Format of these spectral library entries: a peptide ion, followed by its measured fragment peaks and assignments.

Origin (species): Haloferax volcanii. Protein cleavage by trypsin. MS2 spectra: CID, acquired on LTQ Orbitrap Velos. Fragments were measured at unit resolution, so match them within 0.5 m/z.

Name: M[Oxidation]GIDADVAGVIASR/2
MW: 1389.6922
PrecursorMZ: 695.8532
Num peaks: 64
446.4 51 y4
447.5 42
463.3 37
477.3 37
493.3 27
545.2 31
566.0 32
567.8 41
573.5 34
589.5 41
595.8 32
602.5 80 y6
604.0 99
609.9 29
615.1 28
632.2 74
633.2 30
634.7 33
635.8 29
637.2 51
639.2 34
640.6 39
645.1 35
649.9 29
651.5 41
659.8 66
660.7 100
661.5 62
664.3 45
667.1 31
668.8 28
673.6 100 y7
703.3 32
709.2 41
720.9 55
725.5 35
728.0 49
741.5 34
771.3 34
772.5 98 y8
773.6 31 y8 isotope
776.0 85
784.6 49
789.7 52 b8
794.3 34
796.2 29
802.0 40
804.8 35
809.0 52
828.5 47
832.4 48
841.7 58
860.9 31
871.1 62
887.8 43 y9
888.7 34
907.0 41
918.6 27
927.7 37
943.8 52
946.6 38
958.8 56 y10
976.7 40
1073.8 94 y11
Confidence: very high

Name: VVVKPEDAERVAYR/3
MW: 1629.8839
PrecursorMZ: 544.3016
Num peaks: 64
171.2 3 a2
199.2 4 b2
215.2 3
228.2 3
314.3 4
331.3 3
332.6 2
360.5 3
409.4 4
432.9 25 y7^2+
433.9 3
439.6 4
443.0 3
444.2 5
445.3 8
447.2 4
452.6 3
461.6 3
462.9 4
470.4 3
471.7 4
477.4 5
478.4 10 y12^3+
479.4 8
486.5 4
487.7 5
490.3 5
492.5 3
495.6 3
497.1 5
497.8 3
500.2 8
501.4 12
504.9 3
507.5 3
508.5 4
509.7 5
510.4 8
511.4 9 y13^3+
512.3 4
514.2 4
516.7 5
517.7 13
518.4 5
563.5 3
575.8 4
585.5 2
590.3 3
594.7 4
603.6 100 y10^2+
604.5 16
632.6 3
635.5 3
636.5 5
637.6 3
667.6 28 y11^2+
668.4 8
706.4 5
707.6 6
708.5 4
717.2 67 y12^2+
717.9 13
766.7 4
767.6 5
Confidence: very high

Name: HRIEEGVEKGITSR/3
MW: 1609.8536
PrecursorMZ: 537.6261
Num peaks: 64
175.1 16 y1
240.2 23
281.1 46
282.1 50
283.1 30
294.3 15 b2
331.4 32 y6^2+
341.2 16
346.2 27 y3-NH3
361.8 32 b6^2+
363.2 54 y3
386.9 35
395.8 15 y7^2+
397.2 26
397.9 22
411.5 48 b7^2+
417.2 15
441.6 16
450.0 84
450.8 15
467.2 16
471.7 14
474.0 50 y9^2+
476.2 100 b8^2+ or y4
489.4 25
490.4 17
497.4 16
498.3 23
499.2 20
500.7 15
501.6 22
502.4 14
503.4 17
504.2 96
505.4 38
506.5 20
512.0 14
515.4 14
518.8 19
559.5 24 b10-H2O^2+
568.4 22 b10^2+
569.4 15
571.8 22
596.6 49
600.8 36
611.2 17
625.1 27 b11^2+
639.5 14
644.2 21
648.2 13
661.5 59 y6
662.5 23 y6 isotope
665.4 56 b5
666.5 28 b5 isotope
667.4 18
722.4 37 b6
723.5 17 b6 isotope
790.5 65 y7
791.6 19 y7 isotope
793.5 19
821.5 57 b7
822.5 30 b7 isotope
950.5 76 b8
951.6 40 b8 isotope
Confidence: very high